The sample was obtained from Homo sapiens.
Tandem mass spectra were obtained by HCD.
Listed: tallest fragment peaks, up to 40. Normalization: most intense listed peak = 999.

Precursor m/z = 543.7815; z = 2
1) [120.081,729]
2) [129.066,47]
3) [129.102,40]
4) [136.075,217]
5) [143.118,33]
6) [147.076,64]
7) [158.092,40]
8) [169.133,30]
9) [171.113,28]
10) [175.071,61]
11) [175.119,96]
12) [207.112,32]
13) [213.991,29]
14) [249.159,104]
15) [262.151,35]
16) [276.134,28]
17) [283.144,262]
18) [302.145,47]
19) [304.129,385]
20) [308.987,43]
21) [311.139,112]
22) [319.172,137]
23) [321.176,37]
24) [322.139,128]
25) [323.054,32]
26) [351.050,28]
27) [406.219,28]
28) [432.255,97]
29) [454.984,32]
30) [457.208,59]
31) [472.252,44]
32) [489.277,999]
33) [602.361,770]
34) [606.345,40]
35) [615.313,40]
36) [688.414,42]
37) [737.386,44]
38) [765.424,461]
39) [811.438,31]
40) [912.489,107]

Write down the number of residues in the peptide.
10 amino acid residues.

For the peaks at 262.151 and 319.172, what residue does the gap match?
Spacing 57.021 -> glycine (G), residue mass 57.021.

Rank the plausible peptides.
SSFYIGLGSR
ID confidence: confident
Other contenders: none in contention

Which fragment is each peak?
120.081 F immonium, 136.075 Y immonium, 143.118 internal IG-CO, 147.076 a(2), 158.092 y(1)-NH3, 171.113 internal IG, 175.071 b(2), 175.119 y(1), 262.151 y(2), 283.144 internal FY-CO, 302.145 y(3)-NH3, 304.129 b(3)-H2O, 311.139 internal FY, 319.172 y(3), 322.139 b(3), 432.255 y(4), 472.252 y(5)-NH3, 489.277 y(5), 602.361 y(6), 765.424 y(7), 912.489 y(8)

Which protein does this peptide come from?
Alpha/beta hydrolase domain-containing protein 17A (ABHD17A, Q96GS6), residues 128 to 137 (not unique: other genes encoding it, 1).

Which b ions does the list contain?
b2 and b3.

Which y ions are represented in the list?
y1, y2, y3, y4, y5, y6, y7 and y8.